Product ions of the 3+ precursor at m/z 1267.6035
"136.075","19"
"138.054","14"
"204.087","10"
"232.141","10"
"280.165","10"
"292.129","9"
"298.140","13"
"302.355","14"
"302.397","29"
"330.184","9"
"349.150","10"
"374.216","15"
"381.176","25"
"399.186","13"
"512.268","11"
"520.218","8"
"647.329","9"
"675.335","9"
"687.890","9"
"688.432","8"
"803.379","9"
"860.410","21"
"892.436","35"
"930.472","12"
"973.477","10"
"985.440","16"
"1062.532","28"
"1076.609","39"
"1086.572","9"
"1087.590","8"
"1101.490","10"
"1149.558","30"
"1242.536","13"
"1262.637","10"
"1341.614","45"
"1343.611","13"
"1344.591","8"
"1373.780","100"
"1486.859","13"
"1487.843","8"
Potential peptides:
1. KVDEYTDTDLYTGEFLSFADDLLSGLGTSC[+71.0371]VAAGR | 40%
Explained peaks:
- y2, 232.141
- y4, 374.216
- y6, 647.329
- y9, 892.436
- y11, 1062.532
- y12, 1149.558
- y13, 1262.637
- y16^2+, 803.379
- b11, 1343.611
- Imm-Y, 136.075

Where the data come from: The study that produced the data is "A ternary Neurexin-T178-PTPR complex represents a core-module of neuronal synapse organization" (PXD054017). Species in the dataset: Mus musculus and Rattus norvegicus. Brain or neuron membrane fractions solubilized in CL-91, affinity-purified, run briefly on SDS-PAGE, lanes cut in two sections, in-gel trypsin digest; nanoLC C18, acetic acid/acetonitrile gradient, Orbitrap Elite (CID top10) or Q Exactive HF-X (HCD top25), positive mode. The sample: material: brain membrane fraction; treatment: none (input membranes); method: Q Exactive HF-X, HCD top25. The protein sample was treated with trypsin for digestion. The data were collected using HCD fragmentation.